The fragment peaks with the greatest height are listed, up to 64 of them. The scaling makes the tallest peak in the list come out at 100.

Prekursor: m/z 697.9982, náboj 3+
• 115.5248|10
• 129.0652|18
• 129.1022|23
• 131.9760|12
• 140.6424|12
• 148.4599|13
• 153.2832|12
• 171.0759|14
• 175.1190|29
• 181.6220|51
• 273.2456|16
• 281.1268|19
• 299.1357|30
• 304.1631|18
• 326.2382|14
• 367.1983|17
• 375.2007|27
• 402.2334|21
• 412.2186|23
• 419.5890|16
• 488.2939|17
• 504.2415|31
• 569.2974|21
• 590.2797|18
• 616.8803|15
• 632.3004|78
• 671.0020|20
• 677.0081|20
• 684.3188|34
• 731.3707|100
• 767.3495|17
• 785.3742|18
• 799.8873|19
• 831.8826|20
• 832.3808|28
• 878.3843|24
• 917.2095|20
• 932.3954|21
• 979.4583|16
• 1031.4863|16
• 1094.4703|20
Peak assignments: 175.1190 (y1), 304.1631 (y2), 375.2007 (y3), 504.2415 (y4), 632.3004 (y5), 731.3707 (y6), 979.4583 (y8), 1094.4703 (y9), 831.8826 (y14++), 129.0652 (b2), 799.8873 (y14-CH4SO++), 299.1357 (b4-H2O), 412.2186 (b5-H2O), 569.2974 (internal-PKDEV), 684.3188 (internal-PKDEVD), 832.3808 (y14++ 13C)
Suggested sequence: GASTLPKDEVDTM(ox)VQEAER - 0.99
PTMs: oxidation on M13
Mass error: -3.0 ppm
Backbone bonds with an ion: 10 of 18
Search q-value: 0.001
Measured neutral mass: 2090.973 Da
Specificity: one end was not made by the enzyme

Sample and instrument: This sample is of Arabidopsis thaliana origin. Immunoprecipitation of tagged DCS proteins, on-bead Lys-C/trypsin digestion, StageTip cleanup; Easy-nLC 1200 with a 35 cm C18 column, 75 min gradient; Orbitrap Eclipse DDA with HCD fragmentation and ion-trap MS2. Conditions of this sample: genotype: DCS2 overexpression (YFP tag); treatment: immunoprecipitation bait DCS2 (YFP tag). Peptides were produced with trypsin as the protease. Fragmentation: HCD.